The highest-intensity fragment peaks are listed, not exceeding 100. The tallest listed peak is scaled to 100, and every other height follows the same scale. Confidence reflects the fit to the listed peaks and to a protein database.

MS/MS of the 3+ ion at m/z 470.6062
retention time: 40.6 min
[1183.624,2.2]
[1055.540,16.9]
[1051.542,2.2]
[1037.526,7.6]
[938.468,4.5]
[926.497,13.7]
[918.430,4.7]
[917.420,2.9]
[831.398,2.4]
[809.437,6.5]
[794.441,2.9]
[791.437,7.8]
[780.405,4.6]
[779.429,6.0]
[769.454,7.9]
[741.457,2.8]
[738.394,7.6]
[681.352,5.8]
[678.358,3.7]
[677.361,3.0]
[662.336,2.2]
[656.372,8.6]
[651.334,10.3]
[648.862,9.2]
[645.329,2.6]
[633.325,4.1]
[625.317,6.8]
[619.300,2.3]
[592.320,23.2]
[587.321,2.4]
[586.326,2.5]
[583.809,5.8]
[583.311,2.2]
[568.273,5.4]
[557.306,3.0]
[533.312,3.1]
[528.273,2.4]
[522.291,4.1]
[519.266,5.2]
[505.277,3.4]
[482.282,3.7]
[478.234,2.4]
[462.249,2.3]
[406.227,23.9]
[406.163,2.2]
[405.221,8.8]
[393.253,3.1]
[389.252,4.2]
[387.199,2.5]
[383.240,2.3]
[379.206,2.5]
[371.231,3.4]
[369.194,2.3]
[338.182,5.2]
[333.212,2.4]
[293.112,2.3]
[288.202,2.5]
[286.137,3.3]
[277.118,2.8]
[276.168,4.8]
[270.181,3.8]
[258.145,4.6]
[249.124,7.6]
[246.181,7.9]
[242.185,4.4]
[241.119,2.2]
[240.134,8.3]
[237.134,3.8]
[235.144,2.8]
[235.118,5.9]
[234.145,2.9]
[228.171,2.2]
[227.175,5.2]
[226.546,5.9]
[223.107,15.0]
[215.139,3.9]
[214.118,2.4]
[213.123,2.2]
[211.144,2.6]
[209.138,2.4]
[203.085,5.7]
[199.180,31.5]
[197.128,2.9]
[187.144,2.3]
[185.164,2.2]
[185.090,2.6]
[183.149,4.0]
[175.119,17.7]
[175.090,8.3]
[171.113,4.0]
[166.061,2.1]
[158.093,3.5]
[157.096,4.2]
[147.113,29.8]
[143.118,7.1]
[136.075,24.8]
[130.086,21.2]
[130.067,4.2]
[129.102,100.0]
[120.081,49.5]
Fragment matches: 147.113 [y1], 246.181 [y2], 393.253 [y3], 197.128 [y3 2+], 522.291 [y4], 651.334 [y5], 779.429 [y6], 926.497 [y7], 1055.540 [y8], 528.273 [y8 2+], 1183.624 [y9], 592.320 [y9 2+], 648.862 [y10 2+], 227.175 [b2], 129.102 [y1-H2O], 130.086 [y1-NH3], 228.171 [y2-H2O], 633.325 [y5-H2O], 1037.526 [y8-H2O], 519.266 [y8-H2O 2+], 583.311 [y9-H2O 2+], 583.809 [y9-NH3 2+], 234.145 [b4-NH3 2+], 741.457 [b6-H2O], 199.180 [a2], 371.231 [int. IKE], 406.163 [int. EEF], 120.081 [imm(F)]
Best candidate: IIKEFKEEFVK
Estimated confidence: almost certain
Mods: none; Molecular formula: C68H108N14O18; Monoisotopic mass: 1408.7966 Da; Error: +0.1 ppm; Bond coverage: 10 of 10; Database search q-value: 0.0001; From protein: ATP synthase subunit alpha (atpA, H9UB87); Protein's organism: Fervidobacterium pennivorans; Observed mass: 1408.797 Da; Order not fixed by the main ion series: none

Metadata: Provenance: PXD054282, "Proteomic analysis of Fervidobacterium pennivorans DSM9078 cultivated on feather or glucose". Species: Fervidobacterium pennivorans DSM 9078. Digestion enzyme: trypsin. Recorded on Orbitrap Exploris 480.